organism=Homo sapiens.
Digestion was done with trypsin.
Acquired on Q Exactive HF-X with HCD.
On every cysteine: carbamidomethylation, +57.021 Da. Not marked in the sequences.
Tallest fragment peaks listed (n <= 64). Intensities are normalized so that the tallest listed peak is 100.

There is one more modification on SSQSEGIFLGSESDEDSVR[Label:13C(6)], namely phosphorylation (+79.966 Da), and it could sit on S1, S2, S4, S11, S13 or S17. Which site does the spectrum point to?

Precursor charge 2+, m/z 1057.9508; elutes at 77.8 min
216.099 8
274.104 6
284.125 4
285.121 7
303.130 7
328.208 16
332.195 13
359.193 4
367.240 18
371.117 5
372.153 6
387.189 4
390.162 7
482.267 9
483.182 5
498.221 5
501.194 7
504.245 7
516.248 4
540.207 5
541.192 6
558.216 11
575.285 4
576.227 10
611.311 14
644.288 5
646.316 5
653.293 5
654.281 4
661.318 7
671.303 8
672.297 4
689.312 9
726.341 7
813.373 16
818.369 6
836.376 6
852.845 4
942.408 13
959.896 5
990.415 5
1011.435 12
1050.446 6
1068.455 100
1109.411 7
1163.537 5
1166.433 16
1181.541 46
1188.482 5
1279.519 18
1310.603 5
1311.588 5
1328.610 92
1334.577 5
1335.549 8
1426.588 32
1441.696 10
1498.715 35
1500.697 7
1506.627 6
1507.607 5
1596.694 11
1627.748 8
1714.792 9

The observation of y7 at 813.373 and y8 at 942.408 is consistent with S11 and inconsistent with S13. Ion(s) y3 at 367.240, y5 at 611.311 and y7 at 813.373: match for S11, no match for S17. The ions y10 at 1166.433, y11 at 1279.519 and y12 at 1426.588 fit S11 and not S4. The site is S11, and the peptide is written SSQSEGIFLGS[Phospho]ESDEDSVR[Label:13C(6)].

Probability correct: 0.99
Assigned peaks: SQ internal (216.10) | SEG internal (274.10) | b3-H2O (285.12) | b3 (303.13) | y3 (367.24) | b4-H2O (372.15) | SEGI internal (387.19) | b4 (390.16) | y4 (482.27) | b5-H2O (501.19) | b6-H2O (558.22) | b6 (576.23) | y5 (611.31) | a7 (661.32) | b7-H2O (671.30) | b7 (689.31) | y6 (726.34) | y7 (813.37) | b8-H2O (818.37) | b8 (836.38) | y8 (942.41) | y9-H3PO4 (1011.44) | y10-H3PO4 (1068.46) | y9 (1109.41) | y10 (1166.43) | y11-H3PO4 (1181.54) | y11 (1279.52) | y12-H3PO4 (1328.61) | y12 (1426.59) | y13-H3PO4 (1441.70) | y14-H3PO4 (1498.72) | y14 (1596.69) | y15-H3PO4 (1627.75) | y16-H3PO4 (1714.79)